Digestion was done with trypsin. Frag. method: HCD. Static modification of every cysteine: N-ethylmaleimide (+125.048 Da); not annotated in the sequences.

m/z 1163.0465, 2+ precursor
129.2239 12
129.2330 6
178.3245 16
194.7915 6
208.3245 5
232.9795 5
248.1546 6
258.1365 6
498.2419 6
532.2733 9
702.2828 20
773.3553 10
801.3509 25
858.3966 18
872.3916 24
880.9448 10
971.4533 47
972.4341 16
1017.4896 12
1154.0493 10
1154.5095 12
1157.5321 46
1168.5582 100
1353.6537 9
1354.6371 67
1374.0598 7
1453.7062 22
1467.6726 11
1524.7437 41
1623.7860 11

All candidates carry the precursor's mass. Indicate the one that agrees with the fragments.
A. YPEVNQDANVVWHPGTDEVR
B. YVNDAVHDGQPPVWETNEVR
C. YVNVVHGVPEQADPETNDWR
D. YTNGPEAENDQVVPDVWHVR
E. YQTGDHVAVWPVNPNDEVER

The peptide is YQTGDHVAVWPVNPNDEVER (E).

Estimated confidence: firm
Annotated peaks:
y4	532.2733
y7	858.3966
y8	972.4341
y10	1168.5582
y11	1354.6371
y12	1453.7062
y13	1524.7437
y14	1623.7860
y15++	880.9448
y18++	1017.4896
b6	702.2828
b7	801.3509
b8	872.3916
b9	971.4533
b10	1157.5321
b12	1353.6537
a7	773.3553
p-H2O++	1154.0493